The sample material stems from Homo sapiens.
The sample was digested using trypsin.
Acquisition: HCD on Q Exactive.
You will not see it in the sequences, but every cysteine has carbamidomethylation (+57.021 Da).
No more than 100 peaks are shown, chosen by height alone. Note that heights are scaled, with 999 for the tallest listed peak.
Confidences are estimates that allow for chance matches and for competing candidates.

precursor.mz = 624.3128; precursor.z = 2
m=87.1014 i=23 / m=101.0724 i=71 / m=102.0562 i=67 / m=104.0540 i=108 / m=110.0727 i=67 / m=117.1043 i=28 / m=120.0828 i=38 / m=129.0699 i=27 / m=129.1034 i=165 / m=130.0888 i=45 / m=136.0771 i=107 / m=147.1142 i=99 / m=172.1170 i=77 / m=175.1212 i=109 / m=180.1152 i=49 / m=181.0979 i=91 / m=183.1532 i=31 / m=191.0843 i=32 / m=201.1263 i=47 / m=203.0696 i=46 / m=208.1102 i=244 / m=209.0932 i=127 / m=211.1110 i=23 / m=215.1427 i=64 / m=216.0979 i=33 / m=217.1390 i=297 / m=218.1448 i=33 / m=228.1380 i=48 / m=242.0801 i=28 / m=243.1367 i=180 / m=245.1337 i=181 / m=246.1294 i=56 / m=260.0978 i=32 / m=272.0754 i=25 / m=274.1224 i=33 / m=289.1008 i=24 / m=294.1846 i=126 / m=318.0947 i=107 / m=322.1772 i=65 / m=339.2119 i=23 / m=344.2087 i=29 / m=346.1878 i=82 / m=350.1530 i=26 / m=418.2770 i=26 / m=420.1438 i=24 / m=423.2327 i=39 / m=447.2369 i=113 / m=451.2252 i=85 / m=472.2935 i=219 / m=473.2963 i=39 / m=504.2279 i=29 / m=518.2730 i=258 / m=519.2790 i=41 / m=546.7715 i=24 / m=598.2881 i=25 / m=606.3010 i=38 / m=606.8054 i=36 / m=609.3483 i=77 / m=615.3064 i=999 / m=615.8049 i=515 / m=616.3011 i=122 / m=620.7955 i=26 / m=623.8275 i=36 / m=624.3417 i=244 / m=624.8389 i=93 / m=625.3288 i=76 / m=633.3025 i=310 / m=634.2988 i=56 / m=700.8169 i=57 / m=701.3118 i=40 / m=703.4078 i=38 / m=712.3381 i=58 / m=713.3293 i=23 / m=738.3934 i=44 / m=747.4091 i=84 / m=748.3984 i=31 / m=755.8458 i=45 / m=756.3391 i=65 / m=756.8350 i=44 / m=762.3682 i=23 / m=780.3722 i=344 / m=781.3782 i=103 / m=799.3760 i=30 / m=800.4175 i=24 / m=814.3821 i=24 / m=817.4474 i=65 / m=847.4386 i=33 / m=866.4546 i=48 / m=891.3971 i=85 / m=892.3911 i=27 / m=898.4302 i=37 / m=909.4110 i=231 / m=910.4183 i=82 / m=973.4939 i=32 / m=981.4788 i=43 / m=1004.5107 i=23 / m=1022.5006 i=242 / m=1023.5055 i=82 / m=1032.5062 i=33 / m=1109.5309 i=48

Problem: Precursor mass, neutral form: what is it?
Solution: Take the m/z, subtract 1.00728, multiply what remains by 2, and you get 1246.611 Da.

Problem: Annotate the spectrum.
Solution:
- parent-H2O^2, 615.3064
- parent-H2O^2 13C, 615.8049
- y7, 780.3722
- y6, 633.3025
- y5, 518.2730
- b2-H2O, 208.1102
- y9, 1022.5006
- y8, 909.4110
- internal IE, 243.1367
- b2-NH3, 209.0932
- parent-H2O^2 13C2, 616.3011
- y4, 447.2369
- y1, 175.1212
- y7 13C, 781.3782
- b4-NH3, 451.2252
- y8-H2O, 891.3971
- y9 13C, 1023.5055
- y3, 346.1878
- y8 13C, 910.4183
- a1, 101.0724
- imm. E, 102.0562
- b3-NH3, 322.1772
- internal IE-CO, 215.1427
- b6-H2O, 712.3381
- y5 13C, 519.2790
- imm. F, 120.0828
- b5-NH3, 598.2881
- y7-H2O, 762.3682
- b6-NH3, 713.3293

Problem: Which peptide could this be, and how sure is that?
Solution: QPIEFDATGNR
Confidence: secure

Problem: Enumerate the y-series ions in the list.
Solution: y1, y3, y4, y5, y6, y7, y8 and y9.